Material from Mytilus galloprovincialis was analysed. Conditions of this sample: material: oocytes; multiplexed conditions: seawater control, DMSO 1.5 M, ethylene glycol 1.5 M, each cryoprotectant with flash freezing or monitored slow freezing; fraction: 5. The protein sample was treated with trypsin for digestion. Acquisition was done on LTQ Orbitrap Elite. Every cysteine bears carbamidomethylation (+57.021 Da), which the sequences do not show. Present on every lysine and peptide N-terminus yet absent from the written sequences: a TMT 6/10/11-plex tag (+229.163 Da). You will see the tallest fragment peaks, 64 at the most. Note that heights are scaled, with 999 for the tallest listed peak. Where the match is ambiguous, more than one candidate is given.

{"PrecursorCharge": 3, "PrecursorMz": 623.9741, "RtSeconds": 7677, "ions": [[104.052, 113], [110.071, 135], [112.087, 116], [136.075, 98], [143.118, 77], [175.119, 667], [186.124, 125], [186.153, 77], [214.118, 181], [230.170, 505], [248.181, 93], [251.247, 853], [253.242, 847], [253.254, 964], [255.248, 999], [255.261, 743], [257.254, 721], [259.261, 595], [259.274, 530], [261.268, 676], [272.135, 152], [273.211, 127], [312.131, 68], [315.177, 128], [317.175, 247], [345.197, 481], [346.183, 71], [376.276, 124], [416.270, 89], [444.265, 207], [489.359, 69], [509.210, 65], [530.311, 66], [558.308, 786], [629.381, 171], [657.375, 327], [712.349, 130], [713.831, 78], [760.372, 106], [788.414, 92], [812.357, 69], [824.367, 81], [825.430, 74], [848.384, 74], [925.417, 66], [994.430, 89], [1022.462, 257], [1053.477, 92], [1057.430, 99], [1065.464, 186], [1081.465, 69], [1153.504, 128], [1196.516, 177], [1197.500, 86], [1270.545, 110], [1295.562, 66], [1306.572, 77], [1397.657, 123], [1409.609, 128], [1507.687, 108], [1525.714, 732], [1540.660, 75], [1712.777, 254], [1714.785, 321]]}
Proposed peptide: DVNVMAQTWEVGNR with a sodium ion in place of a proton (+21.982 Da) (unlocalised), probability 0.90
Species: Mytilus galloprovincialis; Observed mass: 1868.900 Da
Marked peaks: y1 +R 175.119 | y3 +GN 346.183 | y12++ 713.831 | y13 +V 1525.714 | b1 +D 345.197 | b2 +V 444.265 | b3 +N 558.308 | b4 +V 657.375 | b5 +M 788.414 | y2-NH3 272.135 | y8-NH3 994.430 | y9-NH3 1065.464 | y10-NH3 1196.516 | a2 416.270 | a3 530.311 | a4 629.381 | Imm-M 104.052 | Imm-R-NH3 112.087 | cleaved tag 230.170